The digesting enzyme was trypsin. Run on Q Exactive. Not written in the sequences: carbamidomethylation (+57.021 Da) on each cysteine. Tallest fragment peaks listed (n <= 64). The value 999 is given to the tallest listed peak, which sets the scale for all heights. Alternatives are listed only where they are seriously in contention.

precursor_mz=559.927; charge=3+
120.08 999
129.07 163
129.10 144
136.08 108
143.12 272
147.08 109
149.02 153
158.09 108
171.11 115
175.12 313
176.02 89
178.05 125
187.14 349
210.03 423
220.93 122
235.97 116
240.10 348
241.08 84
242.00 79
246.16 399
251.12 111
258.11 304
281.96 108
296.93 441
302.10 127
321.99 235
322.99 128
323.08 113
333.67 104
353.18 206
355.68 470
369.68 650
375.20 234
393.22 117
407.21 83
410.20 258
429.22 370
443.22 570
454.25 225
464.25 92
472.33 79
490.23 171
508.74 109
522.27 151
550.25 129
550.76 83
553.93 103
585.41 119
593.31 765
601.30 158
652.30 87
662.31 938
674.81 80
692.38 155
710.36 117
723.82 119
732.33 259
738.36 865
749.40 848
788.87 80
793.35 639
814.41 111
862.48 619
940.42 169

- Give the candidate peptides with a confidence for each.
  TLDRDHFMTADEAR (0.99)

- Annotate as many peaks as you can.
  [(175.12, "y1 +R"), (246.16, "y2 +A"), (375.20, "y3 +E"), (490.23, "y4 +D"), (662.31, "y6 +TA"), (793.35, "y7 +M"), (940.42, "y8 +F"), (674.81, "y11^2 +RDH"), (732.33, "y12^2 +D"), (788.87, "y13^2 +L"), (601.30, "b5"), (738.36, "b6 +H"), (369.68, "b6^2"), (443.22, "b7^2 +F"), (508.74, "b8^2 +M"), (652.30, "b11^2 +TAD"), (158.09, "y1-NH3"), (550.25, "b9-H2O^2"), (187.14, "a2"), (710.36, "a6"), (553.93, "p-H2O^3"), (120.08, "immonium F")]